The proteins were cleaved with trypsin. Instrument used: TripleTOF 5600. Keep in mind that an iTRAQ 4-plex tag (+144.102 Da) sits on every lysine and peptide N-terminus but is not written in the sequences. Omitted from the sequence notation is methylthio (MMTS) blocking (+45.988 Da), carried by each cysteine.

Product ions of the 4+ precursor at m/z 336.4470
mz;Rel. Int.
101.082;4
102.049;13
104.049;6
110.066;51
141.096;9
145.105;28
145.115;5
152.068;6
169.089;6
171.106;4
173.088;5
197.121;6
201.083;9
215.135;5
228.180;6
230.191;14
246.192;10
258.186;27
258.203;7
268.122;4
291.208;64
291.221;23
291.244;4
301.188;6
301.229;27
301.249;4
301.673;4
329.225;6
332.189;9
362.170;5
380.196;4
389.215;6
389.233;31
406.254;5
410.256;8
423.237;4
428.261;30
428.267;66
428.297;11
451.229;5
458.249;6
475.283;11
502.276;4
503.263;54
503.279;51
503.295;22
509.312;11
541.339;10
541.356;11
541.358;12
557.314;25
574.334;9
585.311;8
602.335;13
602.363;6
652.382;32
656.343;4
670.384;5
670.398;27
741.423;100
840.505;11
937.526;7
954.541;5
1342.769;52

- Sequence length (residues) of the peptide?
  It contains 9 residues.

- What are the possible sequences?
    LMNVAEIHK, probability 99%

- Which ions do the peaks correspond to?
  332.189 (p-NH3 4+) | 389.233 (b2) | 428.267 (y2) | 451.229 (AEIH internal) | 475.283 (a3) | 503.279 (b3) | 541.358 (y3) | 585.311 (b4-NH3) | 602.335 (b4) | 652.382 (y4-H2O) | 656.343 (b5-NH3) | 670.398 (y4) | 741.423 (y5) | 840.505 (y6) | 937.526 (y7-NH3) | 954.541 (y7) | 1342.769 (p)

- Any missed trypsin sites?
  No missed sites.

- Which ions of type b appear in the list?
  b2, b3 and b4.